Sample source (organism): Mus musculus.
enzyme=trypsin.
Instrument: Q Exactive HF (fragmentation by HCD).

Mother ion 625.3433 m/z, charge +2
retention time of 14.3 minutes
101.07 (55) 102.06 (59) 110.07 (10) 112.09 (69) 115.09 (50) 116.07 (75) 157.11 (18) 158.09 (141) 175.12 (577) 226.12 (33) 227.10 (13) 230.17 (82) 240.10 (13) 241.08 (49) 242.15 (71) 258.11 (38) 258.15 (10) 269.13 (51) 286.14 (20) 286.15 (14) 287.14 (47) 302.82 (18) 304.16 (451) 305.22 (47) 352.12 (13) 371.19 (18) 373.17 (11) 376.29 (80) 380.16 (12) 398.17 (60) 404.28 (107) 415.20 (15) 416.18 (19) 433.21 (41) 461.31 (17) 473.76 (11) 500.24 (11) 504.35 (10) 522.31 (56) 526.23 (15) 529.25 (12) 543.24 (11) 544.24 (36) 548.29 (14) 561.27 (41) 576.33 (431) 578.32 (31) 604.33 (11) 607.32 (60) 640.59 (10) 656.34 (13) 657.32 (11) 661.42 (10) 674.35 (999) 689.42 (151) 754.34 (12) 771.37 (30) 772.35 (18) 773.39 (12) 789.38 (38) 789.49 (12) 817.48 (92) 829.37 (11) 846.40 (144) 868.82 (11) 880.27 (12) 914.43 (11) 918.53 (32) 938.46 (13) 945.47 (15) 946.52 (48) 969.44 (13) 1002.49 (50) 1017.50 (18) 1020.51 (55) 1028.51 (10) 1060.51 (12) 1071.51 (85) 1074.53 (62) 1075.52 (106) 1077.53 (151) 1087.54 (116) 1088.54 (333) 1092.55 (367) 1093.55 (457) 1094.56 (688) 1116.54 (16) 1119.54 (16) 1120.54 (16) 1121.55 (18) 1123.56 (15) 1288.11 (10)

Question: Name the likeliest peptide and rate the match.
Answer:
* [TMTpro]-VGDLQEER | 0.99

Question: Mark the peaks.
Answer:
m/z 674.35: y5
m/z 175.12: y1
m/z 304.16: y2
m/z 576.33: b3
m/z 689.42: b4
m/z 846.40: y7
m/z 158.09: y1-NH3
m/z 404.28: b1
m/z 817.48: b5
m/z 376.29: a1
m/z 242.15: int. LQ
m/z 112.09: immonium R-NH3
m/z 102.06: immonium E
m/z 101.07: immonium Q
m/z 946.52: b6
m/z 305.22: tag ion
m/z 287.14: y2-NH3
m/z 561.27: y4
m/z 433.21: y3
m/z 789.38: y6
m/z 258.11: int. QE
m/z 544.24: y4-NH3
m/z 918.53: a6
m/z 771.37: y6-H2O
m/z 286.14: int. GDL
m/z 416.18: y3-NH3
m/z 371.19: int. LQE
m/z 157.11: y1-H2O
m/z 772.35: y6-NH3
m/z 461.31: b2
m/z 415.20: y3-H2O
m/z 286.15: y2-H2O
m/z 656.34: y5-H2O
m/z 240.10: int. QE-H2O
m/z 789.49: a5
m/z 500.24: int. LQEE
m/z 829.37: y7-NH3
m/z 657.32: y5-NH3
m/z 661.42: a4

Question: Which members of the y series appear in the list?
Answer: y1, y2, y3, y4, y5, y6 and y7.